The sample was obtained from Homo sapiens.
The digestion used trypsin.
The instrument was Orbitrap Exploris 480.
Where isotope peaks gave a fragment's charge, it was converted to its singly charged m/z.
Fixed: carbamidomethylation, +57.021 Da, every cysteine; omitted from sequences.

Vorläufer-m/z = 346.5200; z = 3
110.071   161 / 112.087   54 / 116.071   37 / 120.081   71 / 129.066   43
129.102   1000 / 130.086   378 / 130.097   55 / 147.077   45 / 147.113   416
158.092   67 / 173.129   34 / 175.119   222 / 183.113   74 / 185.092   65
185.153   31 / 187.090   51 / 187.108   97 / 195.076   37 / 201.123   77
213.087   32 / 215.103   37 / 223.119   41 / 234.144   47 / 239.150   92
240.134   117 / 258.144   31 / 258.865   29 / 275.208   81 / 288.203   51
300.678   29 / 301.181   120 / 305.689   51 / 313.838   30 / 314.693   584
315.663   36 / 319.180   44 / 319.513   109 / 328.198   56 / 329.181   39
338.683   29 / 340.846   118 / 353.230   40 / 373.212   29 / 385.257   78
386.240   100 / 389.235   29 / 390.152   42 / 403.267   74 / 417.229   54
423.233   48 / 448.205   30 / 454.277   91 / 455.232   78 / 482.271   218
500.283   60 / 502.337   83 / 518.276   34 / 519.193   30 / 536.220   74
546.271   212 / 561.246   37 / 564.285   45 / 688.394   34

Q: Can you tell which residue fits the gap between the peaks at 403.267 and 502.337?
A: That is a gap of 99.070, so it matches valine (V) (residue mass 99.068).

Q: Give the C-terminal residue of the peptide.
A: K (lysine).

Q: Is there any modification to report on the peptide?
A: Yes, record oxidation on M3.

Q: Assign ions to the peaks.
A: 147.113 y(1), 275.208 y(2), 403.267 y(3), 502.337 y(4), 455.232 y(7)++, 536.220 b(4), 129.102 y(1)-H2O, 130.086 y(1)-NH3, 385.257 y(3)-H2O, 386.240 y(3)-NH3, 423.233 y(7)-CH4SO++, 390.152 b(3)-NH3, 519.193 b(4)-NH3, 340.846 precursor-NH3+++

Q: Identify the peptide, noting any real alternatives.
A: KMM[+15.9949]EVQKK, 85% / KM[+15.9949]MEVQKK, 10%

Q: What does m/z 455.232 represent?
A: m/z 455.232 is labelled y(7)++, which refers to the last 7 residues (MMEVQKK), charge 2+.

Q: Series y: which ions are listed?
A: y1, y2, y3, y4 and y7.